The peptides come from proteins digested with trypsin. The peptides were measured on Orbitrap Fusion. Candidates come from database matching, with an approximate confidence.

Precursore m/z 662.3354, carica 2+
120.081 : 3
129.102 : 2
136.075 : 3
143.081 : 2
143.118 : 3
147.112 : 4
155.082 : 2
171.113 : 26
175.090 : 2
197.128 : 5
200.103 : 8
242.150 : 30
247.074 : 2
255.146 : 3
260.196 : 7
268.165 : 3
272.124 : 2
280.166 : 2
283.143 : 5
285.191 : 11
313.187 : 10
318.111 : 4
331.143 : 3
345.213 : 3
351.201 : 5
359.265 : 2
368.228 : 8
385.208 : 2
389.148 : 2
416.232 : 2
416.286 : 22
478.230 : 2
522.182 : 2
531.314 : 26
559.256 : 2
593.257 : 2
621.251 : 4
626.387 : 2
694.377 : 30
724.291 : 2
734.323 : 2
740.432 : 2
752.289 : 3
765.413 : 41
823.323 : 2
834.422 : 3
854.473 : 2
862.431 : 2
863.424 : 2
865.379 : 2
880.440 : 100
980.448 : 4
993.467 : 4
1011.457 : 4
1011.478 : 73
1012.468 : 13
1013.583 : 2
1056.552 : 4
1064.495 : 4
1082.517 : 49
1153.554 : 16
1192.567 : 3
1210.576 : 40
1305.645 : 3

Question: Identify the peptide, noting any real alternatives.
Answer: LGAAMDAYN[Deamidated]GVLK (very strong)

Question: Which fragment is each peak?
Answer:
y(1)-18	129.102
imm. Y	136.075
int. AA	143.081
a(2)	143.118
y(1)	147.112
b(2)	171.113
int. GAA	200.103
b(3)	242.150
int. MD	247.074
y(2)	260.196
int. N[Deamidated]GV	272.124
a(4)	285.191
b(4)	313.187
int. AMD	318.111
int. GAAM	331.143
y(3)	359.265
int. N[Deamidated]GVL	385.208
int. AAMD	389.148
y(4)	416.286
y(5)	531.314
b(6)	559.256
y(6)	694.377
y(7)	765.413
y(8)-18	862.431
y(8)	880.440
y(9)-18	993.467
y(9)	1011.478
y(10)	1082.517
y(11)	1153.554
y(12)-18	1192.567
y(12)	1210.576

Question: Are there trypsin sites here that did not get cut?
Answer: Zero missed sites.

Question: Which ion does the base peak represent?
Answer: m/z: 880.440 | Ion: y(8) | Description: the last 8 residues (DAYNGVLK), charge 1+

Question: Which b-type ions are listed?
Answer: b2, b3, b4 and b6.